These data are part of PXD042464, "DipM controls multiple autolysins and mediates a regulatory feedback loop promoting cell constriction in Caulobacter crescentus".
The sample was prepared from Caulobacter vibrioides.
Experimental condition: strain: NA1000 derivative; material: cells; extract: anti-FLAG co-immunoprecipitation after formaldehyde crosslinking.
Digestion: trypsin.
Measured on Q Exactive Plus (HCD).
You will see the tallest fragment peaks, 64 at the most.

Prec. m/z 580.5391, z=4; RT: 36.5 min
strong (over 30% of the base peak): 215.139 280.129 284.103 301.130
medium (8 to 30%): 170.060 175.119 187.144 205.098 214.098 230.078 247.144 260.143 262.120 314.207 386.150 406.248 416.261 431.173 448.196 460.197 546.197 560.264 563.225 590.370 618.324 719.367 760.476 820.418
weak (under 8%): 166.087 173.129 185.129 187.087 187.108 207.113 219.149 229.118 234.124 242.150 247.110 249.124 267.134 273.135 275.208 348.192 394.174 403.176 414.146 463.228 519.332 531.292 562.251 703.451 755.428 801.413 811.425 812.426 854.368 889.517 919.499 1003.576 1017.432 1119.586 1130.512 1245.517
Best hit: AGGDSIEHGTYLDNEGIALMKK
Confidence: high, 90%
Mods: none | Chemical formula: C99H159N27O35S | Matched intensity: 10% | Bond coverage: 7 of 21 | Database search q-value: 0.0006 | Precursor neutral mass: 2318.127 Da | Order not shown by the fragments: A1-N14
Peak assignments:
275.208: y2
406.248: y3
519.332: y4
590.370: y5
703.451: y6
760.476: y7
889.517: y8
Another precursor seems to contribute: LKDVLDAYTTSDLQR [z=3] - y1 175.119, y3 416.261, y4 531.292, y5 618.324, y6 719.367, b7 755.428, y7 820.418